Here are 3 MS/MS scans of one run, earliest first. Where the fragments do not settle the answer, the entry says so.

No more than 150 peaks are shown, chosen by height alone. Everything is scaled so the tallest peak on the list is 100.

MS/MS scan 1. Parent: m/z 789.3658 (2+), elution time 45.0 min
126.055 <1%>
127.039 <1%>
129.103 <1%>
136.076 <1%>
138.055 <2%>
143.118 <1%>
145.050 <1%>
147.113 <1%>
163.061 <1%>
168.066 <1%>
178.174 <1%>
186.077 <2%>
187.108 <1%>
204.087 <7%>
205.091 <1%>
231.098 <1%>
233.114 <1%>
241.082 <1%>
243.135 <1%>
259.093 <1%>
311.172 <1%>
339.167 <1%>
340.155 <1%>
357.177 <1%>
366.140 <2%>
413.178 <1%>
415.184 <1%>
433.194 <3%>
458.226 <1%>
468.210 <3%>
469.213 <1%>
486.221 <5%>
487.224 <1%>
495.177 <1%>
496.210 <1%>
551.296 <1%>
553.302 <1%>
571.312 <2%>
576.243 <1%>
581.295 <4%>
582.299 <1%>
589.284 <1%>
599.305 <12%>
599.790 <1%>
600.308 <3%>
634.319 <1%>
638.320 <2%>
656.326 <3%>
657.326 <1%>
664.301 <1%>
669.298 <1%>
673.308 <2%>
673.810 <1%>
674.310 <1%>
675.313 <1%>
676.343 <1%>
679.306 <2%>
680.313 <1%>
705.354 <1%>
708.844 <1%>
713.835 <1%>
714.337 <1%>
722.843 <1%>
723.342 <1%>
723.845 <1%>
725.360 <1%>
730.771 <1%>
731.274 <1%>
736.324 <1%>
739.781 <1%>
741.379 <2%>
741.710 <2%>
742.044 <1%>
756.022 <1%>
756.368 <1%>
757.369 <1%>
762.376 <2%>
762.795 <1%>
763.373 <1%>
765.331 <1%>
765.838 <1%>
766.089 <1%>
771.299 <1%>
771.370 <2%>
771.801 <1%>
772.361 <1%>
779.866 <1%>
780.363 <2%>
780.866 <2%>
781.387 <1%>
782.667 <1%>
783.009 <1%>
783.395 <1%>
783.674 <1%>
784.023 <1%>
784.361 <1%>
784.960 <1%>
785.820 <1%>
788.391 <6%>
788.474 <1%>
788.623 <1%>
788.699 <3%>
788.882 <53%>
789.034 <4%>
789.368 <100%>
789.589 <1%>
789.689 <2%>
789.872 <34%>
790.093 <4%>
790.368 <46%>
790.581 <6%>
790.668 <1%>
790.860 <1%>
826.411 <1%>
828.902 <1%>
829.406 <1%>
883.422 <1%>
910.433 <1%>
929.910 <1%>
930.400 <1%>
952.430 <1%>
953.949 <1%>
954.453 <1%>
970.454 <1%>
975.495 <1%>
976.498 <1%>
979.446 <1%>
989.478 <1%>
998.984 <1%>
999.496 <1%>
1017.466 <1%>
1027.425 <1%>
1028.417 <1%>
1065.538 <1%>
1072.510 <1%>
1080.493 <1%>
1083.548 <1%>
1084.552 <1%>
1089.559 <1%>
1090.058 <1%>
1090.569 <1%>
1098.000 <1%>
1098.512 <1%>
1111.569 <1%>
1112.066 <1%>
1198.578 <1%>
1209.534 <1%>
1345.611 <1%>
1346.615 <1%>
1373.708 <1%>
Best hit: HLSNVSSTGSIDM[+15.9949]VD [85%]
Elemental formula: C63H104N18O27S; Matched intensity: 30%; Backbone bonds with an ion: 9 of 14; Order taken from the database: H1-V5
Peak assignments:
233.114: y_2
495.177: y_4
1027.425: y_10
551.296: b_5
725.360: b_7
826.411: b_8
883.422: b_9
970.454: b_10
1083.548: b_11
1198.578: b_12
599.790: b_12 2+
1345.611: b_13
673.308: b_13 2+
722.843: b_14 2+
789.368: y_8-CH4SO
1065.538: b_11-H2O
664.301: b_13-H2O 2+
713.835: b_14-H2O 2+
780.363: parent-H2O 2+
673.810: b_13 2+ M+1
674.310: b_13 2+ M+2
714.337: b_14-H2O 2+ M+1
723.342: b_14 2+ M+1
723.845: b_14 2+ M+2
780.866: parent-H2O 2+ M+1
1084.552: b_11 M+1
1346.615: b_13 M+1

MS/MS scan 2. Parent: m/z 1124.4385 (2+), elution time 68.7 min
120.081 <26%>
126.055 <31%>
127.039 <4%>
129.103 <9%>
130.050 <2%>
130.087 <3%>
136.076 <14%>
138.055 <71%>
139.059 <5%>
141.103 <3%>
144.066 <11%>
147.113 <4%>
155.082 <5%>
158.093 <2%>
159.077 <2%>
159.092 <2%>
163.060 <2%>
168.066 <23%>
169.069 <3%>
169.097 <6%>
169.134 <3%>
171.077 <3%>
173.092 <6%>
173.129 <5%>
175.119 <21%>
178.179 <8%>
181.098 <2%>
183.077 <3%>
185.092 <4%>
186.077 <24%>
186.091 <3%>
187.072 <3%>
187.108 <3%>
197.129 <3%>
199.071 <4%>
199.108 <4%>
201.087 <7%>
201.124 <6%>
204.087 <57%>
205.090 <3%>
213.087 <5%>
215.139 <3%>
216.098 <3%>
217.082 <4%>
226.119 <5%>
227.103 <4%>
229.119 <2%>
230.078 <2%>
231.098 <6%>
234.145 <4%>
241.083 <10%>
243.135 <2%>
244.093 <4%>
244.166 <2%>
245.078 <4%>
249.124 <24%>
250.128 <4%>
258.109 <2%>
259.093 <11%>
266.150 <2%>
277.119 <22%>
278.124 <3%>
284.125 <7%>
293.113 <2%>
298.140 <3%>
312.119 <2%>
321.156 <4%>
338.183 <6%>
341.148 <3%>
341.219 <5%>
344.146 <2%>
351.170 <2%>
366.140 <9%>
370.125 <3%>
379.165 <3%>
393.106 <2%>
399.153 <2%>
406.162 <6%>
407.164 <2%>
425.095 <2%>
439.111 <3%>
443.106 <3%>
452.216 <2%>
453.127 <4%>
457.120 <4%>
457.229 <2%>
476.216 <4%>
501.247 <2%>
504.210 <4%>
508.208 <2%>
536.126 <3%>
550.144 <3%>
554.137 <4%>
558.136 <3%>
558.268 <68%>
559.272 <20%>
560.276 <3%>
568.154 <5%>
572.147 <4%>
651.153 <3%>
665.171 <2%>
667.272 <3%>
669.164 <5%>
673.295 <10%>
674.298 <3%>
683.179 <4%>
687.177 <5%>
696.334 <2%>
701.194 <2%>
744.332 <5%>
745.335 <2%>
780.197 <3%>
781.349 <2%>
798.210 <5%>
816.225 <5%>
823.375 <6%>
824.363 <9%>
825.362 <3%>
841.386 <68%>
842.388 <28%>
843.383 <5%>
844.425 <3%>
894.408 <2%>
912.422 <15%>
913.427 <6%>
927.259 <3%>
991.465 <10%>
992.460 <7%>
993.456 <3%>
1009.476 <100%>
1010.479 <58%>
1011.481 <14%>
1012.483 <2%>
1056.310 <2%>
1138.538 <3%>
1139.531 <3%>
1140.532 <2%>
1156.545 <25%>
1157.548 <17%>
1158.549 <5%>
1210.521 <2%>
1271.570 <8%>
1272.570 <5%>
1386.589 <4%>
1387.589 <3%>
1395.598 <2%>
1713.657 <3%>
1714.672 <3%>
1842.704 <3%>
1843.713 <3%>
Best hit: FEEEDDD[-18.0106]DDFPAPADGYYR [30%] or FEEED[-18.0106]DDDDFPAPADGYYR [25%] or FEEEDD[-18.0106]DDDFPAPADGYYR [25%]
Peak assignments (top candidate):
175.119: y_1
338.183: y_2
501.247: y_3
558.268: y_4
673.295: y_5
744.332: y_6
841.386: y_7
912.422: y_8
1009.476: y_9
1156.545: y_10
1271.570: y_11
1386.589: y_12
1713.657: y_15
1842.704: y_16
277.119: b_2
406.162: b_3
158.093: y_1-NH3
321.156: y_2-NH3
823.375: y_7-H2O
824.363: y_7-NH3
894.408: y_8-H2O
991.465: y_9-H2O
1138.538: y_10-H2O
249.124: a_2
141.103: internal PA-CO
159.077: internal AD-CO
169.097: internal PA
187.072: internal AD
217.082: internal ED-CO
231.098: internal EE-CO
241.083: internal EE-H2O
244.093: internal ADG
245.078: internal ED
259.093: internal EE
266.150: internal PAP
284.125: internal PAD
341.148: internal PADG
443.106: internal DDD[-18.0106]D
452.216: internal PAPAD
457.120: internal EDDD[-18.0106]
504.210: internal PADGY
667.272: internal PADGYY
120.081: imm F
136.076: imm Y
250.128: a_2 M+1
278.124: b_2 M+1
407.164: b_3 M+1
559.272: y_4 M+1
560.276: y_4 M+2
674.298: y_5 M+1
745.335: y_6 M+1
825.362: y_7-NH3 M+1
842.388: y_7 M+1
913.427: y_8 M+1
992.460: y_9-H2O M+1
993.456: y_9-H2O M+2
1010.479: y_9 M+1
1011.481: y_9 M+2
1012.483: y_9 M+3
1157.548: y_10 M+1
1158.549: y_10 M+2
1272.570: y_11 M+1
1387.589: y_12 M+1
1714.672: y_15 M+1
1843.713: y_16 M+1

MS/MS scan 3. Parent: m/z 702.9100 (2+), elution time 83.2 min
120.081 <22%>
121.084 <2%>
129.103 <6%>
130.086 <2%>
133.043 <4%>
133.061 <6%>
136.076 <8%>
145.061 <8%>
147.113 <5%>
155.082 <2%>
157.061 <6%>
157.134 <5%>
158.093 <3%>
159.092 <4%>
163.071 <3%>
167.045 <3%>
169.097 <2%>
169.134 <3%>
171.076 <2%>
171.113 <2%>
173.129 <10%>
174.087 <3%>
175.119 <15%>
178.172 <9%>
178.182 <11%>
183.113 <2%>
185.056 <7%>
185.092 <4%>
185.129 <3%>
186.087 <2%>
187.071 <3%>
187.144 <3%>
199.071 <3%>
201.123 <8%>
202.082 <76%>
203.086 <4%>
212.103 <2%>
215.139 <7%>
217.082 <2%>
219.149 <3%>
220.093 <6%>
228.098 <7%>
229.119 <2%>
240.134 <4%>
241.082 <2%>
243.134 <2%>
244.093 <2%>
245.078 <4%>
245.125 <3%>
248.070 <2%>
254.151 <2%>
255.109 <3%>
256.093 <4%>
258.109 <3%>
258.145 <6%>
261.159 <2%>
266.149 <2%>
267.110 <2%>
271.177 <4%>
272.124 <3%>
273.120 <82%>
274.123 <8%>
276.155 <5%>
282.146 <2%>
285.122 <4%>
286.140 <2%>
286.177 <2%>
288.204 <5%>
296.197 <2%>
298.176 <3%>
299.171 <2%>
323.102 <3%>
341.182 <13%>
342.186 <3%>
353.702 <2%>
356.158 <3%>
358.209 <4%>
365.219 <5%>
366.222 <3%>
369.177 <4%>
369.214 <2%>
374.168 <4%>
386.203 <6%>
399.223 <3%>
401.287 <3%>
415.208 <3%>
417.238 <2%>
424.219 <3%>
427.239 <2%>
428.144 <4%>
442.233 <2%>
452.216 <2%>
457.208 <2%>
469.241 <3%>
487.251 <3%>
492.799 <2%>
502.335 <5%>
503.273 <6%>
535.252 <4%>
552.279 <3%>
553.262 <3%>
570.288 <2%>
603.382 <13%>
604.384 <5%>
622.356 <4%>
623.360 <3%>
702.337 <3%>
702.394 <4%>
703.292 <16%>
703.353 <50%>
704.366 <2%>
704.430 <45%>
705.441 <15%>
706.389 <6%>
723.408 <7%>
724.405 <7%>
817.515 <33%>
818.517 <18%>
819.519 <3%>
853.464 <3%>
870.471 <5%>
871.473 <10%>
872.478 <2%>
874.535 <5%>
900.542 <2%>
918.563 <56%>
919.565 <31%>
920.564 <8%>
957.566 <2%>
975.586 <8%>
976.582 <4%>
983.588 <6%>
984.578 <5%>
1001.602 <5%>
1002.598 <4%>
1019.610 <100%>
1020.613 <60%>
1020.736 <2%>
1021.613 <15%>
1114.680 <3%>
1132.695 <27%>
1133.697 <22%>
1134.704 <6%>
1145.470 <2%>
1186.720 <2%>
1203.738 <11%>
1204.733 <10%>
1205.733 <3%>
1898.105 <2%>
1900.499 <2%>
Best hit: SNALTTLTTTILR [99%]
Elemental formula: C60H109N17O21; Matched intensity: 58%; Backbone bonds with an ion: 10 of 12; Order taken from the database: S1-N2, L7-T8
Peak assignments:
175.119: y_1
288.204: y_2
401.287: y_3
502.335: y_4
603.382: y_5
817.515: y_7
918.563: y_8
1019.610: y_9
1132.695: y_10
1203.738: y_11
202.082: b_2
273.120: b_3
386.203: b_4
487.251: b_5
158.093: y_1-NH3
271.177: y_2-NH3
1001.602: y_9-H2O
1114.680: y_10-H2O
185.056: b_2-NH3
255.109: b_3-H2O
256.093: b_3-NH3
369.177: b_4-NH3
469.241: b_5-H2O
570.288: b_6-H2O
174.087: a_2
245.125: a_3
358.209: a_4
157.134: internal AL-CO
185.129: internal AL
186.087: internal NA
187.144: internal LT-CO
215.139: internal LT
286.177: internal ALT
299.171: internal NAL
417.238: internal TTLT
203.086: b_2 M+1
274.123: b_3 M+1
604.384: y_5 M+1
818.517: y_7 M+1
819.519: y_7 M+2
919.565: y_8 M+1
920.564: y_8 M+2
1002.598: y_9-H2O M+1
1020.613: y_9 M+1
1021.613: y_9 M+2
1133.697: y_10 M+1
1134.704: y_10 M+2
1204.733: y_11 M+1
1205.733: y_11 M+2

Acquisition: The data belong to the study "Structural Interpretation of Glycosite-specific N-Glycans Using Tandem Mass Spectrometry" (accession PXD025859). The study develops StrucGP, an algorithm for interpreting site-specific N-glycan structures on intact glycopeptides from tandem mass spectra. Intact glycopeptides from mouse brain, Drosophila cells and a mixture of four standard glycoproteins were analysed, using different combinations of desalting and enrichment columns and exoglycosidase digestions (sialidase, fucosidase, hexosaminidase, galactosidase) to validate the structure assignments. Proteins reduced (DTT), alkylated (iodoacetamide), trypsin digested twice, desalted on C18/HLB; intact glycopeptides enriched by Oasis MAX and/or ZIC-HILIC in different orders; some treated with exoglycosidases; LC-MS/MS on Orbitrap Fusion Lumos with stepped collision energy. Sample conditions: organism: Mus musculus; material: brain; treatment: sialidase. Proteins were digested with trypsin. The fragmentation method was HCD, and the measurements were made on Orbitrap Fusion Lumos.